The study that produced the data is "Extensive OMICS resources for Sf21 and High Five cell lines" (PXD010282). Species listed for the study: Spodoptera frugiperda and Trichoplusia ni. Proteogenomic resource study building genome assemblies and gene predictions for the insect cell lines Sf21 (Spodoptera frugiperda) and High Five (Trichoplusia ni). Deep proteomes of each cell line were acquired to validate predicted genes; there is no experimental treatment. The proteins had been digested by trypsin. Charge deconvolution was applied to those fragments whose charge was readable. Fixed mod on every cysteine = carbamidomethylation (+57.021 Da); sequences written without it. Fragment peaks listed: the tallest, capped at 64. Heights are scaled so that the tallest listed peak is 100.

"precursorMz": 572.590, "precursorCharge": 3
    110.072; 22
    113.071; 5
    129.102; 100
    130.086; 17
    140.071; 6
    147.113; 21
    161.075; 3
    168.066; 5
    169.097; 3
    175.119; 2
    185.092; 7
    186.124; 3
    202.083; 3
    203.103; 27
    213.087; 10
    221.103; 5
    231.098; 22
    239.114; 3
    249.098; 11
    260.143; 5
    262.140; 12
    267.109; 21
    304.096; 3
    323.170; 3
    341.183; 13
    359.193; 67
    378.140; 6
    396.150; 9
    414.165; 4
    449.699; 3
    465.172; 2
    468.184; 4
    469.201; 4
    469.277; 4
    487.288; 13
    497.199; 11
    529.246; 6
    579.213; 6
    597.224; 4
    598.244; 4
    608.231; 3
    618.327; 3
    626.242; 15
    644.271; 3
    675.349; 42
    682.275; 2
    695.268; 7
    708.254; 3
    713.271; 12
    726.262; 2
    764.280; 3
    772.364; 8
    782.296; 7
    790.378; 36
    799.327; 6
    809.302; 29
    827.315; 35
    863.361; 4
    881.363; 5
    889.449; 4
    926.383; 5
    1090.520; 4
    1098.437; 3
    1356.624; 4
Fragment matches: y1 = 147.113 | y2 = 262.140 | y3 = 359.193 | y4 = 487.288 | y5 = 618.327 | y6 = 675.349 | y7 = 790.378 | y8 = 889.449 | y10 = 1090.520 | y12 = 1356.624 | b2 = 231.098 | b4 = 497.199 | b5 = 626.242 | b6 = 713.271 | b7 = 827.315 | b7++ = 414.165 | b8 = 926.383 | b10 = 1098.437 | y1-H2O = 129.102 | y1-NH3 = 130.086 | y3-H2O = 341.183 | y4-H2O = 469.277 | y7-H2O = 772.364 | b2-H2O = 213.087 | b5-H2O = 608.231 | b6-H2O = 695.268 | b7-H2O = 809.302 | a2 = 203.103 | a4 = 469.201 | a5 = 598.244 | a7 = 799.327 | int SN = 202.083 | int EH-CO = 239.114 | int EH-H2O = 249.098 | int MK = 260.143 | int EH = 267.109 | int DGM = 304.096 | int EEH-H2O = 378.140 | int EEH = 396.150 | int HESN = 468.184 | H immonium = 110.072
Peptide matches: {"TEEHESNVDGMKPDK": 0.99}
Mods: none | Elemental formula: C69H110N20O29S | Matched intensity: 87% | Protein match: Ran-binding protein 3 (LOC118261883, A0A9R0CTH2) | Residues: 404-418 | Taxon: Spodoptera frugiperda